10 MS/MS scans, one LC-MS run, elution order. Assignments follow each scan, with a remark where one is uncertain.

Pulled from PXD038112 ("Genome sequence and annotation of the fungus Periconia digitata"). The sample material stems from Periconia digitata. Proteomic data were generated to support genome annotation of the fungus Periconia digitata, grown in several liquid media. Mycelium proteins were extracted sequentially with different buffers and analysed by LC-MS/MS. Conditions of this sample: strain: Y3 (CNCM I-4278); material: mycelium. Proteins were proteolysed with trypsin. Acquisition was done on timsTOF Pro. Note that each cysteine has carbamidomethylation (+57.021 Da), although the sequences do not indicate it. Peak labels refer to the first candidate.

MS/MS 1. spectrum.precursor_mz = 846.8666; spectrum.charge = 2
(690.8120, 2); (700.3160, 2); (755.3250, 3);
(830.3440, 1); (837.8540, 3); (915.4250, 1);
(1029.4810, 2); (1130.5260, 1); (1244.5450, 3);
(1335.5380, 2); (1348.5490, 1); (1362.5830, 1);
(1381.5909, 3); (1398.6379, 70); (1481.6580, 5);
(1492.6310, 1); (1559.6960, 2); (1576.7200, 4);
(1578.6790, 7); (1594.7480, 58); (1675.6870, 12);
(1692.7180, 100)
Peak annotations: y8+ at 915.4250, y9+ at 1029.4810, y10+ at 1130.5260, y11+ at 1244.5450, y13+ at 1398.6379, b12+ at 1335.5380, y13-NH3+ at 1381.5909, y13-H2O++ at 690.8120, y14-H3PO4+ at 1481.6580, precursor-H2O++ at 837.8540
Rank 1: LT[Phospho]PGNTNTNNNNNPK (prob. 95%)
Bond coverage: 6 of 14 | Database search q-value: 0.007 | Measured neutral mass: 1691.719 Da | Order not fixed by the main ion series: L1-T2, P3-G4, T8-N12, N13-K15

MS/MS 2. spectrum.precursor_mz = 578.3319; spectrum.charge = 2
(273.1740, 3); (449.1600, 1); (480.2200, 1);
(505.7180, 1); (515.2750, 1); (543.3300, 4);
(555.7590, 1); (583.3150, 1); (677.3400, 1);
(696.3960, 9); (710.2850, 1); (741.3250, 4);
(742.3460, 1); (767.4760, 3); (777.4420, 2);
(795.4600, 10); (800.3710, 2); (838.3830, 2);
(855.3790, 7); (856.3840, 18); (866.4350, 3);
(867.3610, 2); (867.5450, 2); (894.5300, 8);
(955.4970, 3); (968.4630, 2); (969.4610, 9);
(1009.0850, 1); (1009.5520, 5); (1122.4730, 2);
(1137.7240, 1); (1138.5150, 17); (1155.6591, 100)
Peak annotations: b5+ at 583.3150, b6+ at 696.3960, b7+ at 795.4600, b8+ at 894.5300, b9+ at 1009.5520, b7-H2O+ at 777.4420, precursor+ at 1155.6591
Rank 1: TVRPELVVDK (prob. 85%); alternatively something unlisted (prob. 15%)
Bond coverage: 5 of 9 | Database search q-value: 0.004 | Measured neutral mass: 1154.649 Da | Order not fixed by the main ion series: T1-E5

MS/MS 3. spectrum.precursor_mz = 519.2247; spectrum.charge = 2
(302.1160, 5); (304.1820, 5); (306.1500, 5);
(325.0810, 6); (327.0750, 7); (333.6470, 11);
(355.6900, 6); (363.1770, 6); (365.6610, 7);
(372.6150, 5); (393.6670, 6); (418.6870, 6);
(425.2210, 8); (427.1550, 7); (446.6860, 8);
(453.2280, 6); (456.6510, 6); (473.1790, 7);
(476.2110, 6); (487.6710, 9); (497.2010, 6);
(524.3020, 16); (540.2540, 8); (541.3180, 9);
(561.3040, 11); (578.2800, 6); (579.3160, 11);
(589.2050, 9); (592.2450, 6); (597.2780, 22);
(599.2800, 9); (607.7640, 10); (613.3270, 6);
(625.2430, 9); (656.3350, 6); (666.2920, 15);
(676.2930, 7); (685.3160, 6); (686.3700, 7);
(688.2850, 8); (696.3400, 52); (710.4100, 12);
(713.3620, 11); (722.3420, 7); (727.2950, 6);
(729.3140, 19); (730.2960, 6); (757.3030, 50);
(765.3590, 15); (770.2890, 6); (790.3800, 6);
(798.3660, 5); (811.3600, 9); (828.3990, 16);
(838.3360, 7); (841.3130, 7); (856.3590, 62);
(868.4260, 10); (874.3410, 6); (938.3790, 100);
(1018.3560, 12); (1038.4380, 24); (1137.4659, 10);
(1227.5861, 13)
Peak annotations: y6+ at 770.2890, y7+ at 841.3130, y8+ at 938.3790, b7+ at 696.3400, int. PAHF at 453.2280, int. PAHFS at 540.2540, int. PAHFSG at 597.2780
Rank 1: VPAHFSGCY (prob. 95%)
Bond coverage: 4 of 8 | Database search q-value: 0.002 | Measured neutral mass: 1036.435 Da | Order not fixed by the main ion series: H4-G7, C8-Y9

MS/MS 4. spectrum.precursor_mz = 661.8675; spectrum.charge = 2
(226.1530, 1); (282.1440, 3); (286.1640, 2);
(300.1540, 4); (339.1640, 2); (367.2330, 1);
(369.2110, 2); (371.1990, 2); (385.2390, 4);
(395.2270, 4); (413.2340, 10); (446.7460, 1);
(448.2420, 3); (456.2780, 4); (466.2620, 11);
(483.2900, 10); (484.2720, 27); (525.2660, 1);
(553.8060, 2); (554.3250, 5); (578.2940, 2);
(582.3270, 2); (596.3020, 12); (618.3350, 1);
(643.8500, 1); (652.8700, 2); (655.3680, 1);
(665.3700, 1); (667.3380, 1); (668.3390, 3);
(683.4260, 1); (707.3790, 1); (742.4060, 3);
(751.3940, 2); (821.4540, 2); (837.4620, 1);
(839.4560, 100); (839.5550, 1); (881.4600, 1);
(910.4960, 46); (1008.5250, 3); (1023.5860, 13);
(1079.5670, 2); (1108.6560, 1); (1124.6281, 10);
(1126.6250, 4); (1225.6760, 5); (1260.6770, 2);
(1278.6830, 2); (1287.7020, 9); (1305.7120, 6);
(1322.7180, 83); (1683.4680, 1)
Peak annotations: y5+ at 483.2900, y6+ at 554.3250, y7+ at 655.3680, y8+ at 742.4060, y9+ at 839.4560, y10+ at 910.4960, y11+ at 1023.5860, y12+ at 1124.6281, y13+ at 1225.6760, b3+ at 300.1540, b4+ at 413.2340, b5+ at 484.2720, b11+ at 1008.5250, b12+ at 1079.5670, y2-H2O+ at 226.1530, y4-NH3+ at 369.2110, y9-H2O+ at 821.4540, y10-H2O++ at 446.7460, y12-H2O++ at 553.8060, b3-H2O+ at 282.1440, b4-H2O+ at 395.2270, b5-H2O+ at 466.2620, b8-H2O+ at 751.3940, a5+ at 456.2780, precursor-H2O++ at 652.8700, precursor+ at 1322.7180, int. PSTAPA at 525.2660
Rank 1: PTTLAPSTAPAAPK (prob. 99%)
Bond coverage: 11 of 13 | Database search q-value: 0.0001 | Measured neutral mass: 1321.720 Da | Order not fixed by the main ion series: P10-A11, P13-K14

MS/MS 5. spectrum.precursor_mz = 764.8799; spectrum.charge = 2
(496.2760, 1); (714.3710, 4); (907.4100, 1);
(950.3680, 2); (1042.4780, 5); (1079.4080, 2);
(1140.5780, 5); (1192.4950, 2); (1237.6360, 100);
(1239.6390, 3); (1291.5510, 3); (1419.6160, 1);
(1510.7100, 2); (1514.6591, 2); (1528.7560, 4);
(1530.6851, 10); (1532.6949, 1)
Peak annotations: y7+ at 714.3710, y11+ at 1140.5780, y12+ at 1237.6360, precursor+ at 1528.7560
Rank 1: YQPPETVPNGDLAK (prob. 55%); alternatively something unlisted (prob. 45%)
Measured neutral mass: 1527.745 Da

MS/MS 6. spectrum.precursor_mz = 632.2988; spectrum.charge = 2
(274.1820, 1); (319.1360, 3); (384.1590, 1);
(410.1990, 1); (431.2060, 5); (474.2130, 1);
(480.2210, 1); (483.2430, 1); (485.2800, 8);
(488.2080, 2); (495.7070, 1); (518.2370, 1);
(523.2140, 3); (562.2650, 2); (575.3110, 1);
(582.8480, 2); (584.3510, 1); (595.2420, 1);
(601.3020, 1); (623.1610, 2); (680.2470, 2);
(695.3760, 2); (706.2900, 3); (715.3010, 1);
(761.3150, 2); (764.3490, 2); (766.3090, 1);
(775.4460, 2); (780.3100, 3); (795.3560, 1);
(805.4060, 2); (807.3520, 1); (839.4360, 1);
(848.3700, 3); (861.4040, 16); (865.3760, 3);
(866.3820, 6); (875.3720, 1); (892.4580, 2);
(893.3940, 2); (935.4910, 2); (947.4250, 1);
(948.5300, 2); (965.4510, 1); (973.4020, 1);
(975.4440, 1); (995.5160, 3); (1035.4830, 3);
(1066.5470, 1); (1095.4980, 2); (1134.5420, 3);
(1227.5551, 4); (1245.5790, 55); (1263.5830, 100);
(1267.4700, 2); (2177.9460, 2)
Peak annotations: y2+ at 274.1820, y4+ at 485.2800, y5+ at 584.3510, y6+ at 766.3090, y7+ at 865.3760, y9+ at 1035.4830, y9++ at 518.2370, y10+ at 1134.5420, b6+ at 680.2470, y8-NH3+ at 947.4250, y8-NH3++ at 474.2130, b7-H2O+ at 761.3150, b9-NH3+ at 973.4020, precursor+ at 1263.5830
Rank 1: EVAVVEVPNVR with an iron(III) ion in place of three protons (+52.911 Da); the site is not settled (prob. 40%); alternatively something unlisted (prob. 60%)
Measured neutral mass: 1262.583 Da

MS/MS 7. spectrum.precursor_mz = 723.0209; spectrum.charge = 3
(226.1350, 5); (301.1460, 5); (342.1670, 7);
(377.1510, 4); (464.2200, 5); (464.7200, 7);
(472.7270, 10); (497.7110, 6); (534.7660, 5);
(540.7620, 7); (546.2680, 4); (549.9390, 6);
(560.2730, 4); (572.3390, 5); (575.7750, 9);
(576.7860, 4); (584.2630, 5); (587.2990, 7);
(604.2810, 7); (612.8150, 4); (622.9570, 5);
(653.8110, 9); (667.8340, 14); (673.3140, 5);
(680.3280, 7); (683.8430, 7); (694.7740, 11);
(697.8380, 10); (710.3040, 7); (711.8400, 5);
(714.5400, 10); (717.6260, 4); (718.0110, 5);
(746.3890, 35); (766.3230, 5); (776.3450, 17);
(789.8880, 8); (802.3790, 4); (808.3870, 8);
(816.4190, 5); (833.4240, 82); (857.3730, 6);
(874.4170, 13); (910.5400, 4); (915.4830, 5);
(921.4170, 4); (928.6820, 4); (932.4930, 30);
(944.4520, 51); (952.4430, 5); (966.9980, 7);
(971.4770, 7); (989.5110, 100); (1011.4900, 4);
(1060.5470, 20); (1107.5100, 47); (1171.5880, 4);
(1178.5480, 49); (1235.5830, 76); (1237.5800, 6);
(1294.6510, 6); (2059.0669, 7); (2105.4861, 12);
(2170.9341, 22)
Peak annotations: y6+ at 746.3890, y7+ at 833.4240, y8+ at 932.4930, y9+ at 989.5110, y10+ at 1060.5470, y12+ at 1294.6510, b7+ at 802.3790, b9+ at 944.4520, b9++ at 472.7270, b10+ at 1107.5100, b11+ at 1178.5480, b12+ at 1235.5830, b13++ at 667.8340, y8-NH3+ at 915.4830, b9-NH3++ at 464.2200
Rank 1: IHNPQPDAAYAGVSEDLLEK (prob. 90%)
Bond coverage: 8 of 19 | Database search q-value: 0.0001 | Measured neutral mass: 2166.041 Da | Order not fixed by the main ion series: I1-D7, E15-K20

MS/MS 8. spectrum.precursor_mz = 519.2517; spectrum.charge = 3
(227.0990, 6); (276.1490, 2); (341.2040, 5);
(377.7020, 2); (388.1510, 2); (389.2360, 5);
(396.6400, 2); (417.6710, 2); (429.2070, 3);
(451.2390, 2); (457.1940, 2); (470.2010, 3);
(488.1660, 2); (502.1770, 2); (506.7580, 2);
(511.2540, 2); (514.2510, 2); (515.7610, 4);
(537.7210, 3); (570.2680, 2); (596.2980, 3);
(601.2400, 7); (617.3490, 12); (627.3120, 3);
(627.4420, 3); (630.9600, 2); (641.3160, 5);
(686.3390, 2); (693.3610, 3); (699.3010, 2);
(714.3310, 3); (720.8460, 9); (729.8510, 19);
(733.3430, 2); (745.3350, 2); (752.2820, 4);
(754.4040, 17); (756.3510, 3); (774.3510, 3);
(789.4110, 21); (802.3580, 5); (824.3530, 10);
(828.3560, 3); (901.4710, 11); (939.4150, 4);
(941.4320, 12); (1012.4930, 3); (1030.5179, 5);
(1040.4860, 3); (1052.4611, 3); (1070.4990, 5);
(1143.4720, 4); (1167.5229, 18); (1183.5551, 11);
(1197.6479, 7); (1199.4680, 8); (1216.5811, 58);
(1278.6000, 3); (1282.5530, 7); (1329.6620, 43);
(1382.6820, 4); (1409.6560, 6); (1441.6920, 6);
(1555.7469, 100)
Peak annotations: y2+ at 276.1490, y3+ at 389.2360, y5+ at 617.3490, y6+ at 754.4040, y6++ at 377.7020, y7+ at 901.4710, y7++ at 451.2390, y8+ at 1030.5179, y8++ at 515.7610, y10+ at 1216.5811, y11+ at 1329.6620, y12++ at 729.8510, b2+ at 227.0990, b7+ at 802.3580, b8+ at 939.4150, b10+ at 1167.5229, b12+ at 1409.6560, y8-H2O+ at 1012.4930, y8-H2O++ at 506.7580, y12-NH3+ at 1441.6920, y12-H2O++ at 720.8460, precursor+ at 1555.7469
Rank 1: PEIGEEFHVELEK (prob. 99%)
Bond coverage: 10 of 12 | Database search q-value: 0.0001 | Measured neutral mass: 1554.733 Da | Order not fixed by the main ion series: G4-E5, V9-E10

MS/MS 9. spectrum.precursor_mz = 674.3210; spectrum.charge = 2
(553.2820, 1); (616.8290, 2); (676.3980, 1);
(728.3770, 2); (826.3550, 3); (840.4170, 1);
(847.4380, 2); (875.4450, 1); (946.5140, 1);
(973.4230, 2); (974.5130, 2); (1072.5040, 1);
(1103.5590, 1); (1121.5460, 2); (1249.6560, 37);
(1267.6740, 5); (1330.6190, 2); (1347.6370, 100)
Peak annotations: y7+ at 840.4170, b7+ at 826.3550, b8+ at 973.4230, b9+ at 1072.5040, b7-H3PO4+ at 728.3770, b8-H3PO4+ at 875.4450, b9-H3PO4+ at 974.5130, b10-H3PO4+ at 1103.5590, precursor+ at 1347.6370
Rank 1: RAS[Phospho]IFGNFVEK (prob. 85%); alternatively something unlisted (prob. 15%)
Bond coverage: 4 of 10 | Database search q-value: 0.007 | Measured neutral mass: 1346.627 Da | Order not fixed by the main ion series: R1-I4, F5-N7, E10-K11

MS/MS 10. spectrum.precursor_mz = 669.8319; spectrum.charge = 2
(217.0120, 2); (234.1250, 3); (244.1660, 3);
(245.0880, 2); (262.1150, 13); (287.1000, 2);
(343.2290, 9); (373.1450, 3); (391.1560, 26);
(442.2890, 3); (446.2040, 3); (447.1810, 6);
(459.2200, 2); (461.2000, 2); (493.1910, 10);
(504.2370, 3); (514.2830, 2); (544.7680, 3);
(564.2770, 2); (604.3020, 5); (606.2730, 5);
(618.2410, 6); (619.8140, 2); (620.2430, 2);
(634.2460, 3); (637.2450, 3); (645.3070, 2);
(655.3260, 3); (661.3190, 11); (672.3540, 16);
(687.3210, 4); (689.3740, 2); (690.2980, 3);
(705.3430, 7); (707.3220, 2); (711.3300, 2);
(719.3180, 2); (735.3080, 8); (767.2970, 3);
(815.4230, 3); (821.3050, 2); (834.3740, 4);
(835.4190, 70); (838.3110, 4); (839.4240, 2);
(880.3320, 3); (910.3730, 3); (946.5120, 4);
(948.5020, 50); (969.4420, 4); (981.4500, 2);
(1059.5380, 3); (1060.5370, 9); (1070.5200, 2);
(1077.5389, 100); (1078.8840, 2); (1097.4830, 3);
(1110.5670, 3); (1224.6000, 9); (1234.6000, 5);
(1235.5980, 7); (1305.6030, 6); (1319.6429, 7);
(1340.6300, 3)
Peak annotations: y2+ at 244.1660, y3+ at 343.2290, y6+ at 672.3540, y7+ at 835.4190, y8+ at 948.5020, y9+ at 1077.5389, y10+ at 1224.6000, b2+ at 262.1150, b3+ at 391.1560, b4+ at 504.2370, y6-NH3+ at 655.3260, y9-H2O+ at 1059.5380, y9-NH3+ at 1060.5370, y10-NH3++ at 604.3020, b2-NH3+ at 245.0880, b3-H2O+ at 373.1450, b7-NH3+ at 880.3320, a2+ at 234.1250, precursor-NH3++ at 661.3190, int. YDDV at 493.1910
Rank 1: NFELYDDVVPK (prob. 99%)
Bond coverage: 7 of 10 | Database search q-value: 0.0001 | Measured neutral mass: 1337.649 Da | Order not fixed by the main ion series: D6-V8, P10-K11